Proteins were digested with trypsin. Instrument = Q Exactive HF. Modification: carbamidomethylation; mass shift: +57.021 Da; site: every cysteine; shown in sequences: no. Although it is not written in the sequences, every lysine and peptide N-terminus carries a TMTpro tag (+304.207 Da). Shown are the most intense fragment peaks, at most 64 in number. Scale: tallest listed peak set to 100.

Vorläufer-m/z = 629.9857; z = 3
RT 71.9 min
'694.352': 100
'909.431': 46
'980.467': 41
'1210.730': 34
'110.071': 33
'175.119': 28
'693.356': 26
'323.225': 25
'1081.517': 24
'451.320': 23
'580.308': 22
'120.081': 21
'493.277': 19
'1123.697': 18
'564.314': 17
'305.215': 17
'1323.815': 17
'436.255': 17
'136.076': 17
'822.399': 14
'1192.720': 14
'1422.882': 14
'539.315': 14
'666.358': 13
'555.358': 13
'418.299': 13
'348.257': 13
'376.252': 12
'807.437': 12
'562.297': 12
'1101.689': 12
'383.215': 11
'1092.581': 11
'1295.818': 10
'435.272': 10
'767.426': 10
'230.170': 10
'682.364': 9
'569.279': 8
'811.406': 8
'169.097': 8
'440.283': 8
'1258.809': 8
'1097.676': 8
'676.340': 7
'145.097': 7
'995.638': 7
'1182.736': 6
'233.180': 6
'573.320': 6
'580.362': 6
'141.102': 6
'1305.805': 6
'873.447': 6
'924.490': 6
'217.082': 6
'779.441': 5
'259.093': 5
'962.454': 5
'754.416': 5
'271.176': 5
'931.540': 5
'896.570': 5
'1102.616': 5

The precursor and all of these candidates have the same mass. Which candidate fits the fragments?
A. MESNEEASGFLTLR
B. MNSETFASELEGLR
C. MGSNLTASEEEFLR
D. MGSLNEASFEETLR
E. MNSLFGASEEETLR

Option: C; peptide: MGSNLTASEEEFLR. For the b and y ions, the match counts are 2 for A, 2 for B, 13 for C, 6 for D and 2 for E.

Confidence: 99%
Fragment annotation: Imm-F (120.081), y1+ (175.119), SE internal (217.082), EE internal (259.093), y2-NH3+ (271.176), tag ion (305.215), y3+ (435.272), b1+ (436.255), b2+ (493.277), b3-H2O+ (562.297), y4+ (564.314), b3+ (580.308), a4+ (666.358), b4-H2O+ (676.340), y5+ (693.356), b4+ (694.352), a5+ (779.441), b5+ (807.437), y6+ (822.399), y7+ (909.431), y8-H2O+ (962.454), y8+ (980.467), y9+ (1081.517)